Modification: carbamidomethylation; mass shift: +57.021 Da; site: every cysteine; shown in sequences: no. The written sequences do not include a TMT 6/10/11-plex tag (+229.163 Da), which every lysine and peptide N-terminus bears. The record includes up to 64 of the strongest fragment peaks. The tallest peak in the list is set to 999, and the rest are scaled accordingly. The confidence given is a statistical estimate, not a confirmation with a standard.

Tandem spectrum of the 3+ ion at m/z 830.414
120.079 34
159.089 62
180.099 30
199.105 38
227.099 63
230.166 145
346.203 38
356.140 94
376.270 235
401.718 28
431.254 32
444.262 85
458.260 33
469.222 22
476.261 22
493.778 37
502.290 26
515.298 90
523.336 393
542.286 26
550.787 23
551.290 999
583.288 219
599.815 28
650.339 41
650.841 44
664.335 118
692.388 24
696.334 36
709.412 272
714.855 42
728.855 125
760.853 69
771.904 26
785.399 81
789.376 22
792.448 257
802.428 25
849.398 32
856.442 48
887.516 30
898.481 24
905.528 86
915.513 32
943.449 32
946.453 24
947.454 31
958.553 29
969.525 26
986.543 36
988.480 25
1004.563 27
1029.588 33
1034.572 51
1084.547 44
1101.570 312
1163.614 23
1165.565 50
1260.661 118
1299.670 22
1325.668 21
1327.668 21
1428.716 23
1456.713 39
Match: M(+15.99)REFGIADPEEIM(+15.99)WFK
ID confidence: strong, 90%
Modified residues: oxidation on M1 and oxidation on M13 | Elemental formula: C108[13C]8H175N23[15N]2O31S2 | Backbone bonds with an ion: 7 of 15 | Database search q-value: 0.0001 | Order taken from the database: M1-D8, P9-E10
Peak identities: 376.270 is y1+ +K, 523.336 is y2+ +F, 709.412 is y3+ +W, 856.442 is y4+ +M(+15.99), 969.525 is y5+ +I, 1165.565 is b8+, 583.288 is b8++, 696.334 is b10++ +PE, 760.853 is b11++ +E, 692.388 is y3-NH3+, 792.448 is y4-CH4SO+, 905.528 is y5-CH4SO+, 1034.572 is y6-CH4SO+, 1163.614 is y7-CH4SO+, 1260.661 is y8-CH4SO+, 802.428 is b5-CH4SO+, 849.398 is b5-NH3+, 915.513 is b6-CH4SO+, 986.543 is b7-CH4SO+, 1101.570 is b8-CH4SO+, 1327.668 is b10-CH4SO+, 1456.713 is b11-CH4SO+, 356.140 is internal-PEE, 469.222 is internal-PEEI, 120.079 is imm(F), 159.089 is imm(W), 230.166 is tag ion

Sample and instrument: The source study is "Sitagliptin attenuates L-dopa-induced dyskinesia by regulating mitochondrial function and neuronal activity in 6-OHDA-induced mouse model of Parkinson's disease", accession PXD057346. Sample organism: Mus musculus. Sample conditions: run type: fraction series; material: striatum; mixed conditions: vehicle + L-dopa and sitagliptin + L-dopa; fraction: fraction 01. Protein cleavage by trypsin. Measured on Orbitrap Exploris 240 (HCD).